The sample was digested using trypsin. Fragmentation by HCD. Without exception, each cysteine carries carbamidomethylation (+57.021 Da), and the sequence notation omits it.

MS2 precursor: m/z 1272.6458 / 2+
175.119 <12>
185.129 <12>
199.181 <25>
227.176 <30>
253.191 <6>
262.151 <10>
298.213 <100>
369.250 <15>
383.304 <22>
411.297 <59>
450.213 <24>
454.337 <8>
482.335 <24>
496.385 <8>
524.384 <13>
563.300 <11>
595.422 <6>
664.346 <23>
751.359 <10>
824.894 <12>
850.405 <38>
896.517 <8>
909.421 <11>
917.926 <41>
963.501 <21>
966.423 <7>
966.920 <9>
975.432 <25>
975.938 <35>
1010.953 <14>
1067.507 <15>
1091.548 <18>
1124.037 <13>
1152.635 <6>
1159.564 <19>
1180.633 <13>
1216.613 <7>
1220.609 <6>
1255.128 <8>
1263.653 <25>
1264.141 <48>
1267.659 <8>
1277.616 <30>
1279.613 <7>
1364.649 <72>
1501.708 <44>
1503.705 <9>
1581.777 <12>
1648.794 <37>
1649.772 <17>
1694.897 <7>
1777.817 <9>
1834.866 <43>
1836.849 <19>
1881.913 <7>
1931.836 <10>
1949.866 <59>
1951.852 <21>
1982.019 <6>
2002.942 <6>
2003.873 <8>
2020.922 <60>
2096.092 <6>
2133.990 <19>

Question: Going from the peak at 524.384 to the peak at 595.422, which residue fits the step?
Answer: The observed gap, 71.038, agrees with the residue mass of alanine (A), 71.037.

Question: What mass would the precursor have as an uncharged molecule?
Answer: The calculation (m/z − 1.00728) × 2 returns 2543.277 Da.

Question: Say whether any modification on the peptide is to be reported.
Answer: The answer is yes: deamidation on N7.

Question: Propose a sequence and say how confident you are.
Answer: LIALLAN(+0.98)GEFHSGEQLGETLGMSR
Reliability: 99%

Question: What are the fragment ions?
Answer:
* 175.119 = y1
* 185.129 = IA internal
* 199.181 = a2
* 227.176 = b2
* 262.151 = y2
* 298.213 = b3
* 369.250 = ALLA internal
* 383.304 = a4
* 411.297 = b4
* 450.213 = y4
* 496.385 = a5
* 524.384 = b5
* 563.300 = y5
* 595.422 = b6
* 664.346 = y6
* 751.359 = y14++
* 824.894 = y15++
* 850.405 = y8
* 896.517 = b9
* 909.421 = y17-NH3++
* 917.926 = y17++
* 963.501 = y9
* 966.423 = y18-H2O++
* 966.920 = y18-NH3++
* 975.432 = y18++
* 975.938 = y18++ isotope
* 1010.953 = y19++
* 1067.507 = y20++
* 1091.548 = y10
* 1124.037 = y21++
* 1159.564 = y22++
* 1180.633 = b11
* 1220.609 = y11
* 1263.653 = precursor-H2O++
* 1264.141 = precursor-NH3++
* 1267.659 = b12
* 1277.616 = y12
* 1364.649 = y13
* 1501.708 = y14
* 1581.777 = b15
* 1648.794 = y15
* 1694.897 = b16
* 1777.817 = y16
* 1834.866 = y17
* 1931.836 = y18-H2O
* 1949.866 = y18
* 1982.019 = b19
* 2003.873 = y19-NH3
* 2020.922 = y19
* 2133.990 = y20

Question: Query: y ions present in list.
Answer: y1, y2, y4, y5, y6, y8, y9, y10, y11, y12, y13, y14, y15, y16, y17, y18, y19, y20, y21 and y22.

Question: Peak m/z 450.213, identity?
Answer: m/z 450.213 is assigned as y4, that is, the last 4 residues (GMSR), charge 1+.

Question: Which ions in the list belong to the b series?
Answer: b2, b3, b4, b5, b6, b9, b11, b12, b15, b16 and b19.